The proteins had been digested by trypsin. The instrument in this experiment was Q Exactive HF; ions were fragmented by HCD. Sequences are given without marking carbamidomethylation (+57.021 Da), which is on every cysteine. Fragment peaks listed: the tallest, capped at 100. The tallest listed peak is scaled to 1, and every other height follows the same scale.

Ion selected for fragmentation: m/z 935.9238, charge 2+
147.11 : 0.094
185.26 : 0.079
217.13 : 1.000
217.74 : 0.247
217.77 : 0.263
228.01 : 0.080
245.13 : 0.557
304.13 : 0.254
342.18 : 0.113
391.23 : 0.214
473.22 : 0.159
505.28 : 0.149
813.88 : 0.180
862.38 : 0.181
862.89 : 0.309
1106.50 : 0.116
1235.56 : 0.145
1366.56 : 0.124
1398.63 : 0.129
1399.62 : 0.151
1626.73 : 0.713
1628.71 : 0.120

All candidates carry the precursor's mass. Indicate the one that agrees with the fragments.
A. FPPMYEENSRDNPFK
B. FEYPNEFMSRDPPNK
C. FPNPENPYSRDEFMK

Option A.

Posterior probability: 99%
Peak labels: 147.11 y1 | 391.23 y3 | 505.28 y4 | 1106.50 y9 | 1235.56 y10 | 1398.63 y11 | 1626.73 y13 | 813.88 y13^2+ | 862.38 y14^2+ | 245.13 b2 | 342.18 b3 | 473.22 b4 | 1366.56 b11 | 217.13 a2 | 862.89 y14^2+ iso1 | 1399.62 y11 iso1